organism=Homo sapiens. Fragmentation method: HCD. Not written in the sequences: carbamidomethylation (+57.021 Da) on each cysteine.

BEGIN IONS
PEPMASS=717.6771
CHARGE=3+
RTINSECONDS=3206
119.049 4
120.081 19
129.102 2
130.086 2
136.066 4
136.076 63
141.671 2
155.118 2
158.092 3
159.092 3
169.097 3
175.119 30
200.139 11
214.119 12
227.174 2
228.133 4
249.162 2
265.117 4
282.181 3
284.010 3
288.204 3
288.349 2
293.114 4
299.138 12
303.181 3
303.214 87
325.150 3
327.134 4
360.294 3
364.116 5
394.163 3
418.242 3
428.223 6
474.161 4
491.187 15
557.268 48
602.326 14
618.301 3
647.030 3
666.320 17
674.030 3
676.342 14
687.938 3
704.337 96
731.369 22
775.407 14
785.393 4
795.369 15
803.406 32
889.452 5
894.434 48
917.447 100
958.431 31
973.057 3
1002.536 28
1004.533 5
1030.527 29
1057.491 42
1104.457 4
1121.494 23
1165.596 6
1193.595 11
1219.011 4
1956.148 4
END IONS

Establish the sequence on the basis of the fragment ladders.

The 3+ precursor ion, m/z 717.6771, has neutral mass 2150.009 Da.

y series (read from the C-terminus; start 19.018, water plus a proton):
y1 175.119: +156.101 = R
y2 303.214: +128.095 = K
y3 418.242: +115.028 = D
y5 666.320: +248.078 = a gap that could be M(+15.99) + T
y6 795.369: +129.049 = E
y7 958.431: +163.062 = Y
y8 1121.494: +163.063 = Y
Whole peptide (MH+) minus the last y ion: 1029.52 = a stretch of undetermined residues

The b-ion series, read from the N-terminus, with a start of 1.007 (one proton):
b? 428.223: +427.216 = a stretch of undetermined residues
b? 557.268: +129.045 = E
b? 704.337: +147.069 = F
b? 803.406: +99.069 = V
b? 917.447: +114.041 = N
b? 1030.527: +113.080 = L/I
b? 1193.595: +163.068 = Y

Sequence with mass gaps: <gap 427.216>EFVNLYYE<gap 248.078>DKR. I and L are not distinguished.

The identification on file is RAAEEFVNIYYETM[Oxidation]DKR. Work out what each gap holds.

Gap 427.216 -> RAAE (427.218)
Gap 248.078 -> TM[Oxidation] (248.083)
The peptide's calculated mass is 2150.010 Da.

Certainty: 99%
Ions assigned:
* 917.447 = b8
* 704.337 = b6
* 303.214 = y2
* 136.076 = immonium Y
* 894.434 = y7-CH4SO
* 557.268 = b5
* 1057.491 = y8-CH4SO
* 803.406 = b7
* 958.431 = y7
* 175.119 = y1
* 1030.527 = b9
* 1002.536 = a9
* 1121.494 = y8
* 731.369 = y6-CH4SO
* 120.081 = immonium F
* 666.320 = y5
* 795.369 = y6
* 602.326 = y5-CH4SO
* 775.407 = a7
* 676.342 = a6
* 214.119 = int(VN)
* 299.138 = int(YY-CO)
* 1193.595 = b10
* 200.139 = int(NI-CO)
* 1165.596 = a10
* 428.223 = b4
* 889.452 = a8
* 364.116 = int(TM[Oxidation]D)
* 293.114 = int(YE)
* 785.393 = b7-H2O
* 1104.457 = y8-NH3
* 228.133 = int(NI)
* 265.117 = int(YE-CO)
* 327.134 = int(YY)
* 158.092 = y1-NH3
* 394.163 = int(YET)
* 325.150 = y5-NH3^2
* 418.242 = y3